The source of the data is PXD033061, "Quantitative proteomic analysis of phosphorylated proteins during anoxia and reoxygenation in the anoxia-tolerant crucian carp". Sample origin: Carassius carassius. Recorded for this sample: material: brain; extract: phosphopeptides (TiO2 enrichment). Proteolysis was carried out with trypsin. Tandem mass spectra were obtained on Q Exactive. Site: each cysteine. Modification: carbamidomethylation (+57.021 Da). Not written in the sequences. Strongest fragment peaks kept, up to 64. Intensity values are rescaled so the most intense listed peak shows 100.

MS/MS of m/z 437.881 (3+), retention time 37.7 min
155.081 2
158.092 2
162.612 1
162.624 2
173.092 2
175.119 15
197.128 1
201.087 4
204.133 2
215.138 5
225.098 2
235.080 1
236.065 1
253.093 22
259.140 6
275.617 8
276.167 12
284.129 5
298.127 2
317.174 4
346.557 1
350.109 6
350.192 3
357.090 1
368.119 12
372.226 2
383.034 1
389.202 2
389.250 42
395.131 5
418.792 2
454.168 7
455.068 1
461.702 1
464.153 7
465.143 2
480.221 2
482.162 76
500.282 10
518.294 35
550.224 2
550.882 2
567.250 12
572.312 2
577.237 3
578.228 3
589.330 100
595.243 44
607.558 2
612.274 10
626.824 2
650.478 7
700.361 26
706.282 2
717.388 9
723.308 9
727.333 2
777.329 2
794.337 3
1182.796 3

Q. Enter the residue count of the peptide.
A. Its length is 11 residues.

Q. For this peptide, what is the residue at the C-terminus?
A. The residue is arginine (R).

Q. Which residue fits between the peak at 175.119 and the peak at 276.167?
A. Gap: 101.048 | Match: threonine (T) | Residue mass: 101.048

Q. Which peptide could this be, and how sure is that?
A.
1. DHDNLQAELTR - almost certain

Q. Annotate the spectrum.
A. 158.092 (y1-NH3), 173.092 (internal AE-CO), 175.119 (y1), 197.128 (internal LT-H2O), 201.087 (internal AE), 215.138 (internal LT), 225.098 (a2), 235.080 (b2-H2O), 253.093 (b2), 259.140 (y2-NH3), 276.167 (y2), 298.127 (b5^2+), 350.109 (b3-H2O), 350.192 (y6-H2O^2+), 368.119 (b3), 372.226 (y3-NH3), 389.250 (y3), 454.168 (a4), 464.153 (b4-H2O), 480.221 (internal HDNL), 482.162 (b4), 500.282 (y4-H2O), 518.294 (y4), 567.250 (a5), 577.237 (b5-H2O), 589.330 (y5), 595.243 (b5), 700.361 (y6-NH3), 706.282 (b6-NH3), 717.388 (y6), 723.308 (b6), 794.337 (b7)

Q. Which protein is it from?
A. Kinesin-like protein (LOC113055916, A0A6P6L0N4, Carassius auratus), residues 465 to 475; number of other genes with the same peptide: 2.

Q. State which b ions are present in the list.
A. b2, b3, b4, b5, b6 and b7.

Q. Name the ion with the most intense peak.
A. The peak at m/z 589.330 is assigned to y5, which represents the last 5 residues (AELTR), charge 1+.